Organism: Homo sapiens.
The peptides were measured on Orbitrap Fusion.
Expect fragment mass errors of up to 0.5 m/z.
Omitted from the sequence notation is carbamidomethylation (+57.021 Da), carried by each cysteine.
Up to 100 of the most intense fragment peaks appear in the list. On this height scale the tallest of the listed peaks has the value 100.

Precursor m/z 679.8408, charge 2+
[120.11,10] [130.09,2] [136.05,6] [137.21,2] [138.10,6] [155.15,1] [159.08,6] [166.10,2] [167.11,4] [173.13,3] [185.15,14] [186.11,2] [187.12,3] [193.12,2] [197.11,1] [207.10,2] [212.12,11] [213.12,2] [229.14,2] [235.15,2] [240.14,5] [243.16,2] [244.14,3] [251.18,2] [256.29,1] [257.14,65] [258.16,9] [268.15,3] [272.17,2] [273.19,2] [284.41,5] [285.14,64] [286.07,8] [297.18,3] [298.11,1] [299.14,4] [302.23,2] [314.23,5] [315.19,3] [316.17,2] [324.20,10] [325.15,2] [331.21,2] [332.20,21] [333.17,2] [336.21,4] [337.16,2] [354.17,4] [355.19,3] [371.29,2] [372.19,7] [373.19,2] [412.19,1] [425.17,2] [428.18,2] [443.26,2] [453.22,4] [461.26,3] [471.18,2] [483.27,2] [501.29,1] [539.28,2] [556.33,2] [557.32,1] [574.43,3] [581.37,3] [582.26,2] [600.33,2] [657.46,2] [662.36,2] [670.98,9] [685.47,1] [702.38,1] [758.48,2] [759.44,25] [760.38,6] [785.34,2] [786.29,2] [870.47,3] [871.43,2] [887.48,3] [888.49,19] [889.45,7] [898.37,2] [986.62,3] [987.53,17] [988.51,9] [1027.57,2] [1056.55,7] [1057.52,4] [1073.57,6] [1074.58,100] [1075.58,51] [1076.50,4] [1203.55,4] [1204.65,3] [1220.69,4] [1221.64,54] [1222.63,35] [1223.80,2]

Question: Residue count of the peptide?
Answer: Residues: 11.

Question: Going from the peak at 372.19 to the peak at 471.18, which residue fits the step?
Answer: Delta = 98.99; match: valine (V) (residue mass 99.07).

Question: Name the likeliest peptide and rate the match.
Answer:
1. HFSVEGQLEFR[Label:13C(6)15N(4)] - 99%

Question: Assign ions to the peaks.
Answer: y(9) at 1074.58, a(2) at 257.14, b(2) at 285.14, y(10) at 1221.64, y(9) isotope at 1075.58, y(10) isotope at 1222.63, y(6) at 759.44, y(2) at 332.20, y(7) at 888.49, y(8) at 987.53, y(1) at 185.15, imm F at 120.11, y(8) isotope at 988.51, prec-H2O++ at 670.98, y(7) isotope at 889.45, b(3) at 372.19, y(9)-H2O at 1056.55, y(6) isotope at 760.38, y(2)-H2O at 314.23, y(10)-H2O at 1203.55, y(1)-H2O at 167.11, b(3)-H2O at 354.17, b(4)-H2O at 453.22, y(3) at 461.26, y(4) at 574.43, b(2)-NH3 at 268.15, b(5) at 600.33, y(4)-H2O at 556.33, b(9) at 1027.57, b(4) at 471.18, b(8) at 898.37, b(3) isotope at 373.19

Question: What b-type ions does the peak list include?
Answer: b2, b3, b4, b5, b8 and b9.

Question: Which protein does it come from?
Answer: Heat shock protein HSP 90-alpha A2 (HSP90AA2P, Q14568), residues 327 to 337; number of other genes with the same peptide: 4.

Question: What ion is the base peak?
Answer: Assignment for m/z 1074.58: y(9), i.e. the last 9 residues (SVEGQLEFR), charge 1+.

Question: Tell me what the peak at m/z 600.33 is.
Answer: m/z 600.33 is identified as b(5), representing the first 5 residues (HFSVE), charge 1+.